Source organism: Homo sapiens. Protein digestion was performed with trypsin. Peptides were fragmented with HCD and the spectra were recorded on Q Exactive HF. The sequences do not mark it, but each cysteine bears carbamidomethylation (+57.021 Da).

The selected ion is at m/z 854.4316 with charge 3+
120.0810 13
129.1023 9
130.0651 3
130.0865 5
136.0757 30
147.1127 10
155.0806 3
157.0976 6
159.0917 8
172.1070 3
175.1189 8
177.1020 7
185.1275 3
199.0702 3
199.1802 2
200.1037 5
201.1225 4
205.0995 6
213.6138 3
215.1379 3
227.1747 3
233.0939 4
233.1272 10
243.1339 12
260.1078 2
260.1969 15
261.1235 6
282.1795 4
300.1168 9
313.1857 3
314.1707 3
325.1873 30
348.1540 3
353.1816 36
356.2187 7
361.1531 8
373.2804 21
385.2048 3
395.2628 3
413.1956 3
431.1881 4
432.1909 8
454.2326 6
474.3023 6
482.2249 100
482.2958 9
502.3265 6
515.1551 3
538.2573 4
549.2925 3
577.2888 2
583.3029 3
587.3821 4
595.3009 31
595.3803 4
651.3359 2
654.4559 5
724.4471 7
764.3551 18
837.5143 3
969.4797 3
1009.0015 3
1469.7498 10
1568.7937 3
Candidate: TMQALPYSTVGN[Ammonia-loss]SNNYLHLSVLR (unlikely, 25%); or TMQALPYSTVGNSN[Ammonia-loss]NYLHLSVLR (unlikely, 25%); or TMQALPYSTVGNSNN[Ammonia-loss]YLHLSVLR (unlikely, 25%); or anything else (unlikely, 25%)
Too few site-determining ions to place the modification firmly.
Explained peaks (best match):
136.0757  Imm-Y
175.1189  y1
205.0995  a2
233.0939  b2
361.1531  b3
432.1909  b4
474.3023  y4
587.3821  y5
724.4471  y6
837.5143  y7
1009.0015  y18(2+)
1469.7498  y13
1568.7937  y14